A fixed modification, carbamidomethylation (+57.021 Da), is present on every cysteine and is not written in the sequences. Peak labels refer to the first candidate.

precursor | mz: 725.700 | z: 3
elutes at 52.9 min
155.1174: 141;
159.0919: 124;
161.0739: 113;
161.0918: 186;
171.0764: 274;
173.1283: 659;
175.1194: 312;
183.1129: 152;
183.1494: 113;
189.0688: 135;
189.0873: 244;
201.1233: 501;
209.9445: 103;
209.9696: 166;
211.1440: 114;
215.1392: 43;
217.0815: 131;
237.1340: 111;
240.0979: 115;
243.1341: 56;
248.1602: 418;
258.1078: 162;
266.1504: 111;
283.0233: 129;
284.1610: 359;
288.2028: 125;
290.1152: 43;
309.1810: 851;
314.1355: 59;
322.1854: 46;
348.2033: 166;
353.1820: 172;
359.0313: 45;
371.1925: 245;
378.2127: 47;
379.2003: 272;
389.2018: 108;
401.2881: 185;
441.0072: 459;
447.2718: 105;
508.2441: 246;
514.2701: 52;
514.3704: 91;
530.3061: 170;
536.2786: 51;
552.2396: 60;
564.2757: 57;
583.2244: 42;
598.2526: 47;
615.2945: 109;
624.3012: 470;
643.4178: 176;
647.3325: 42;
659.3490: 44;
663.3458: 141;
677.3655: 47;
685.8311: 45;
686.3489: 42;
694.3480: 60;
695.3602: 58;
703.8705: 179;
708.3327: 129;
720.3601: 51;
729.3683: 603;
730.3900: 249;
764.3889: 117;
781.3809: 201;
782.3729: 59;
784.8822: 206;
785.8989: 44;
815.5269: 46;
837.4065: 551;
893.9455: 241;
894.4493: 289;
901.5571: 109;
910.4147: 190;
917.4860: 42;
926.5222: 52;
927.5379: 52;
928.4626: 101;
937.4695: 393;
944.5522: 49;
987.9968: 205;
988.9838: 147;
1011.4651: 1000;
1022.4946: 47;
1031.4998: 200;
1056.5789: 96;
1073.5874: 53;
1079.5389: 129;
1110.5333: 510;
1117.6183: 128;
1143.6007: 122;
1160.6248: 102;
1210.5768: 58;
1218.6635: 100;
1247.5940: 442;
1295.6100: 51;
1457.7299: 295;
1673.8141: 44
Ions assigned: {"int. ST-CO": 161.0918, "int. ST-H2O": 171.0764, "a2": 173.1283, "b2-H2O": 183.1129, "int. PI-CO": 183.1494, "int. ST": 189.0873, "b2": 201.1233, "int. PI": 211.1440, "int. SE": 217.0815, "int. HV": 237.1340, "y2": 248.1602, "b3-H2O": 284.1610, "int. SEP": 314.1355, "int. PIH": 348.2033, "b4-H2O": 371.1925, "y3": 379.2003, "b4": 389.2018, "int. PIHV": 447.2718, "y4": 508.2441, "y11-H2O^2": 615.2945, "y11^2": 624.3012, "int. PIHVTE": 677.3655, "y6": 694.3480, "y13-H2O^2": 720.3601, "y13^2": 729.3683, "y7": 781.3809, "y15^2": 837.4065, "y16^2": 893.9455, "y16^2 M+1": 894.4493, "y8": 910.4147, "y17-H2O^2": 928.4626, "y17^2": 937.4695, "y18^2": 987.9968, "y9": 1011.4651, "y19-H2O^2": 1022.4946, "y19^2": 1031.4998, "y10": 1110.5333, "y11": 1247.5940, "y13": 1457.7299, "y15": 1673.8141}
Proposed peptide: LSTSLSEPIHVTESSVEMTK (prob. 99%)
PTMs: none | Elemental formula: C92H155N23O35S | Monoisotopic mass: 2174.0777 Da | Bonds covered: 15 of 19 | Taxon: Homo sapiens | Order not shown by the fragments: S6-E7, P8-I9, S15-V16, T19-K20

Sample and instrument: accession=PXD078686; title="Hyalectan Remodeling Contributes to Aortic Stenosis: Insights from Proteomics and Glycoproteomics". Sampled organism(s): Homo sapiens. The sample: material: aortic valve leaflet; extract: 4 M guanidine hydrochloride extract (core matrisome), deglycosylated. The proteins underwent trypsin digestion. The mass spectrometer used was Q Exactive HF, with HCD as the fragmentation method.